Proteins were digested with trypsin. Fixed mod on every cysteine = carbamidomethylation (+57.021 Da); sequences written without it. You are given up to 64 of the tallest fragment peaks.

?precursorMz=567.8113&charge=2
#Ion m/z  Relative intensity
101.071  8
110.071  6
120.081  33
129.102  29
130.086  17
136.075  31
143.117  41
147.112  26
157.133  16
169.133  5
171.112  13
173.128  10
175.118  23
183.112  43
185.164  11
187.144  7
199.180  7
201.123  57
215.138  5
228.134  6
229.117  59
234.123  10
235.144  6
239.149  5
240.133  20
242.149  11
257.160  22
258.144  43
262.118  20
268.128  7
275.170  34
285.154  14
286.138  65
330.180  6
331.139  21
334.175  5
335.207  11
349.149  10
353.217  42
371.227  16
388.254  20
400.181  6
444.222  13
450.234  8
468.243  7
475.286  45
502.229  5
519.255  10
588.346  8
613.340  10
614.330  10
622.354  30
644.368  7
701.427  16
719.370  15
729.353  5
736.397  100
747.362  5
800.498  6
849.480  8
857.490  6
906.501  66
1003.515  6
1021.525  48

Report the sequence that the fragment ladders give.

For precursor m/z 567.8113 and charge 2+: neutral mass 1133.608 Da.

In the y series, reading runs from the C-terminus and begins at water plus a proton (19.018):
y1 147.112: +128.094 = K
y2 275.170: +128.058 = Q
y3 388.254: +113.084 = L/I
y4 475.286: +87.032 = S
y5 622.354: +147.068 = F
y6 736.397: +114.043 = N
y7 849.480: +113.083 = L/I
y8 906.501: +57.021 = G
y9 1021.525: +115.024 = D
Whole peptide (MH+) minus the last y ion: 113.09 = L/I

In the b series, reading runs from the N-terminus and begins at a proton (1.007):
b2 229.117: +228.110 = possibly D + L/I, or E + V, or M + P (order not shown)
b3 286.138: +57.021 = G
b? 747.362: +461.224 = residues not identified by this step
From the last b ion to the whole peptide (MH+ - H2O): 369.24 = residues not identified by this step

Matched to LDGINFSIQK, 1133.608 Da calc. Caveat: nothing in these steps tells L from I.

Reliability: high
Ions assigned: 147.112 = y1, 275.170 = y2, 388.254 = y3, 475.286 = y4, 622.354 = y5, 736.397 = y6, 849.480 = y7, 906.501 = y8, 1021.525 = y9, 229.117 = b2, 286.138 = b3, 747.362 = b7, 129.102 = y1-18, 130.086 = y1-17, 257.160 = y2-18, 371.227 = y3-17, 719.370 = y6-17, 1003.515 = y9-18, 268.128 = b3-18, 729.353 = b7-18, 201.123 = a2, 258.144 = a3, 143.117 = internal-GI-28, 171.112 = internal-GI, 228.134 = internal-IN, 234.123 = internal-NF-28, 242.149 = internal-IQ, 262.118 = internal-NF, 285.154 = internal-GIN, 331.139 = internal-NFS-18, 349.149 = internal-NFS, 400.181 = internal-DGIN, 101.071 = immonium Q, 120.081 = immonium F